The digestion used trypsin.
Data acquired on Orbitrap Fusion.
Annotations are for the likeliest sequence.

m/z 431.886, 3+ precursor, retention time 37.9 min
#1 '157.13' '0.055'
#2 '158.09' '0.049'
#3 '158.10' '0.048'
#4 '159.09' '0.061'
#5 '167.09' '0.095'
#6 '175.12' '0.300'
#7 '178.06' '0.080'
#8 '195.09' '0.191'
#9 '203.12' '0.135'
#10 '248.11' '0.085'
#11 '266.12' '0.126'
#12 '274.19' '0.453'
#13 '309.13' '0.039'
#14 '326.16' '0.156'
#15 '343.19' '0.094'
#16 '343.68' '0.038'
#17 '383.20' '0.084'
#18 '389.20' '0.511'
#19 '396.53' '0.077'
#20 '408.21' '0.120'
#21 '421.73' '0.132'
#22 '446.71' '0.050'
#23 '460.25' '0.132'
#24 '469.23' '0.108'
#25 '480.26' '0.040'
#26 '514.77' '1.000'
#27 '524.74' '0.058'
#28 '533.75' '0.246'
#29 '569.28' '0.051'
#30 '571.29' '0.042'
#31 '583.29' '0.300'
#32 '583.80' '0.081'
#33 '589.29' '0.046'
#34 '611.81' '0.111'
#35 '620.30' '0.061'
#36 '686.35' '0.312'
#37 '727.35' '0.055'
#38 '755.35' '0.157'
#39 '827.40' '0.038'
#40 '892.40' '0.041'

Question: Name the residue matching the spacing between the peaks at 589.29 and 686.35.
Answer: With a residue mass of 97.05, proline (P) matches the gap of 97.06.

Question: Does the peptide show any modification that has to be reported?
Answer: Modifications to report: none.

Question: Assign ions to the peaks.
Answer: 175.12 is y1 +R, 274.19 is y2 +V, 460.25 is y4 +GE, 589.29 is y5 +E, 686.35 is y6 +P, 343.68 is y6 2+, 421.73 is y7 2+ +R, 514.77 is y8 2+ +W, 389.20 is y9 3+ +H, 611.81 is y10 2+ +G, 408.21 is y10 3+, 266.12 is b3 +AGH, 158.09 is y1-NH3, 571.29 is y5-H2O, 248.11 is b3-H2O, 167.09 is int(GH-CO), 195.09 is int(GH), 343.19 is int(WR), 383.20 is int(RPE), 159.09 is imm W

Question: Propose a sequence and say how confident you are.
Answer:
- AGHWRPEGEVR (confidence 99%)